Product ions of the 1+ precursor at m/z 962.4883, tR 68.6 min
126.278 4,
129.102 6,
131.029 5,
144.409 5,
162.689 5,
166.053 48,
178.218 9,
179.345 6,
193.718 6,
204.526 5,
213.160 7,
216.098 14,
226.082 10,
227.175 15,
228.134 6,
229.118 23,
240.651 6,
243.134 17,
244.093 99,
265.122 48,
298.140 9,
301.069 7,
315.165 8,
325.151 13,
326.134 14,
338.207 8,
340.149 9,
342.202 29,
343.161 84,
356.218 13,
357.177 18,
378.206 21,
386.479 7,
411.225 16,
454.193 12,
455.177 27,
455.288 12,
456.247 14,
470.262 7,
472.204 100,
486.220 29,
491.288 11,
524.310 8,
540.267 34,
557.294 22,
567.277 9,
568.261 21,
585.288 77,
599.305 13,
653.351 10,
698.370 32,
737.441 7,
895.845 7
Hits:
1. NEVELLVM[Oxidation] 0.99
Formula: C41H71N9O15S
Share of listed intensity explained: 72%
Backbone bonds with an ion: 6 of 7
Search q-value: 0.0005
Protein's organism: Homo sapiens
Order not fixed by the main ion series: N1-E2
Annotated peaks: 472.204 [b_4], 244.093 [b_2], 343.161 [b_3], 585.288 [b_5], 166.053 [y_1], 265.122 [y_2], 698.370 [b_6], 342.202 [internal VEL], 455.177 [b_4-NH3], 229.118 [internal EV], 557.294 [a_5], 378.206 [y_3], 568.261 [b_5-NH3], 243.134 [internal EL], 227.175 [internal LL], 216.098 [a_2], 356.218 [internal ELL], 454.193 [b_4-H2O], 455.288 [internal VELL], 491.288 [y_4], 567.277 [b_5-H2O], 315.165 [a_3], 338.207 [internal ELL-H2O], 213.160 [internal LV]

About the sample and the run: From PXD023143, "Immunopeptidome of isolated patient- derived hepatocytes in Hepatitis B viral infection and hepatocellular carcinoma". Sample source (organism): Homo sapiens. Sample conditions: extract: HLA-I bound peptides (immunoprecipitation). Digestion protocol: none (no protease). Data were collected with HCD fragmentation on Orbitrap Fusion Lumos.